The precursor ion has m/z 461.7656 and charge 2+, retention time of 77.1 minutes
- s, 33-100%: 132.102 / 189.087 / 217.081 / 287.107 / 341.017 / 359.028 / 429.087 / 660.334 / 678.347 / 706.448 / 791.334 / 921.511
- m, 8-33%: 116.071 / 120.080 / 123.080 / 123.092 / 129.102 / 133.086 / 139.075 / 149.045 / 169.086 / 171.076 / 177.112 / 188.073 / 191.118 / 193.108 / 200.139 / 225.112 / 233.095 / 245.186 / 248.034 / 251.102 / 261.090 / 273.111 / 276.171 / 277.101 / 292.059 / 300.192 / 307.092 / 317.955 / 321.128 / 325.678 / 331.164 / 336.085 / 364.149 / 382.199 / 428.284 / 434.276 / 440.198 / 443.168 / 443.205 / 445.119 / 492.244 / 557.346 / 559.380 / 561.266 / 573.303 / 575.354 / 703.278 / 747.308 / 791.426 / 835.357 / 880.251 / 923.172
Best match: SEFKSVLL (high)
Formula: C43H71N9O13
Bond coverage: 5 of 7
Protein: Wolframin (WFS1, O76024)
Position in protein: 808-815
Observed mass: 921.517 Da
Order not fixed by the main ion series: S1-E2, S5-V6
Assigned peaks: y6 at 706.45; a2 at 189.09; b6-H2O at 660.33; b6 at 678.35; y1 at 132.10; b2 at 217.08; immonium F at 120.08; b7 at 791.43; y5 at 559.38; b5-H2O at 561.27; b4 at 492.24; y2 at 245.19; internal-SVL at 300.19; internal-KSVL at 428.28; b3 at 364.15; b6-NH3(2+) at 331.16

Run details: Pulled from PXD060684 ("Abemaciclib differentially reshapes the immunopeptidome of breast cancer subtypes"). Sample source (organism): Homo sapiens. Sample details: strain: CAMA-1; material: cell line; health: breast adenocarcinoma (HR+); treatment: abemaciclib. The peptides were not produced by a protease digestion step. Instrument used: LTQ FT.